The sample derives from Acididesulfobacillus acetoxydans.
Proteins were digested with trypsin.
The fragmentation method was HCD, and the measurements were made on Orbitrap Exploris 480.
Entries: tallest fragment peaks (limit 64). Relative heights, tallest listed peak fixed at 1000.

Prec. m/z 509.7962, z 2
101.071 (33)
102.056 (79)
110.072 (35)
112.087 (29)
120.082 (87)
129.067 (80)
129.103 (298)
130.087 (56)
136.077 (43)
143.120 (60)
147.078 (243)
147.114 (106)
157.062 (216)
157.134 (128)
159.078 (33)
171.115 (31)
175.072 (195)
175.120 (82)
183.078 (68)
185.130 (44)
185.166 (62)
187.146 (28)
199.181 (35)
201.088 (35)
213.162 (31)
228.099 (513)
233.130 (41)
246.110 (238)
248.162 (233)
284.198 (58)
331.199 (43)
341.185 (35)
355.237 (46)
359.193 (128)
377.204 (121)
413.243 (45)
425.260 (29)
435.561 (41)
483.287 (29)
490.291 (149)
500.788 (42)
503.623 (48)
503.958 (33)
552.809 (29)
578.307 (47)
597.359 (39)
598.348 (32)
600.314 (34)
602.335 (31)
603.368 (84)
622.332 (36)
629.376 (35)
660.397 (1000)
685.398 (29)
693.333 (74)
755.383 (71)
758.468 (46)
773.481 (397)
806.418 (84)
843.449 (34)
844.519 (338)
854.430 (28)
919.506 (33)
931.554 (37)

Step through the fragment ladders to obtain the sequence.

The 2+ precursor at m/z 509.7962 corresponds to a neutral mass of 1017.578 Da.

y ladder, starting at 19.018 for water plus a proton, read from the C-terminus:
y1 147.114: +128.096 = K
y2 248.162: +101.048 = T
y3 377.204: +129.042 = E
y4 490.291: +113.087 = L/I
y6 660.397: +170.106 = perhaps A + V, or G + L/I (order unknown)
y7 773.481: +113.084 = L/I
y8 844.519: +71.038 = A
y9 931.554: +87.035 = S
Subtracting the last y ion from MH+: 87.03 = S

b series, read from the N-terminus, starting from a proton (1.007):
b2 175.072: +174.065 = perhaps A + C, or S + S (order unknown)
b3 246.110: +71.038 = A
b4 359.193: +113.083 = L/I

These steps get as far as SSAL(170.106 Da)LETK, leaving the gaps open. L = Leu or Ile.

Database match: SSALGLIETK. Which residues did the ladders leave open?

Gap 170.106 -> GL (170.106)
Whole peptide: calculated 1017.571 Da, measured 1017.578.

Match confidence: near certain, 99%
Ion assignments:
102.056 → imm(E)
129.103 → y(1)-H2O
130.087 → y(1)-NH3
143.120 → internal LG-CO
147.078 → a(2)
147.114 → y(1)
157.062 → b(2)-H2O
157.134 → internal AL-CO
159.078 → internal SA
171.115 → internal LG
175.072 → b(2)
185.130 → internal AL
228.099 → b(3)-H2O
246.110 → b(3)
248.162 → y(2)
284.198 → internal LGL
331.199 → a(4)
341.185 → b(4)-H2O
355.237 → internal ALGL
359.193 → b(4)
377.204 → y(3)
413.243 → internal GLIE
490.291 → y(4)
500.788 → precursor-H2O^2+
660.397 → y(6)
773.481 → y(7)
844.519 → y(8)
931.554 → y(9)